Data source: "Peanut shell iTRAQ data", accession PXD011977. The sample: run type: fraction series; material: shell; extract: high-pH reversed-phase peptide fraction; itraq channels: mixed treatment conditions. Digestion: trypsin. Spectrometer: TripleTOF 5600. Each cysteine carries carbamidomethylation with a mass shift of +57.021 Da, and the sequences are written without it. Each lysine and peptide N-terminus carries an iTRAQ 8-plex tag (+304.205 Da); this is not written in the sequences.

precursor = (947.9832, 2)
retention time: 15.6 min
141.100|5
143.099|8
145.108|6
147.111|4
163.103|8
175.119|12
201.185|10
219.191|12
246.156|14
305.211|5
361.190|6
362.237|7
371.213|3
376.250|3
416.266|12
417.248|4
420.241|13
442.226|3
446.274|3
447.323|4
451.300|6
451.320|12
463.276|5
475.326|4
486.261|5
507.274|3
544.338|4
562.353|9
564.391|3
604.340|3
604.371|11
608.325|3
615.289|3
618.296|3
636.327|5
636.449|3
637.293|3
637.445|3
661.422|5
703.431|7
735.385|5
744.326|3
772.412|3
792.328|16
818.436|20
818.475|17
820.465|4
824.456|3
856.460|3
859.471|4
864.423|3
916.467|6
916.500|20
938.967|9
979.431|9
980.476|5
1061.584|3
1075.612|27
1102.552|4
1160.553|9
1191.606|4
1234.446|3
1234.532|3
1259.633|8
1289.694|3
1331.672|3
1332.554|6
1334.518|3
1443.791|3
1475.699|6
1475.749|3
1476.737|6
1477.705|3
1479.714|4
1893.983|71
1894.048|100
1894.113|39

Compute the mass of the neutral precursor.
The expression (m/z − 1.00728) × 2 evaluates to 1893.952 Da.

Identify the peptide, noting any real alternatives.
#1 DSEVEDGLTNDQLR | 99%

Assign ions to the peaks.
916.500 [y8+]; 420.241 [b1+]; 416.266 [y3+]; 175.119 [y1+]; 1160.553 [y10+]; 938.967 [parent-H2O++]; 1259.633 [y11+]; 1475.699 [y13+]; 735.385 [b4+]; 305.211 [cleaved tag]; 859.471 [y7+]; 608.325 [a3+]; 864.423 [b5+]; 618.296 [b3-H2O+]; 507.274 [b2+]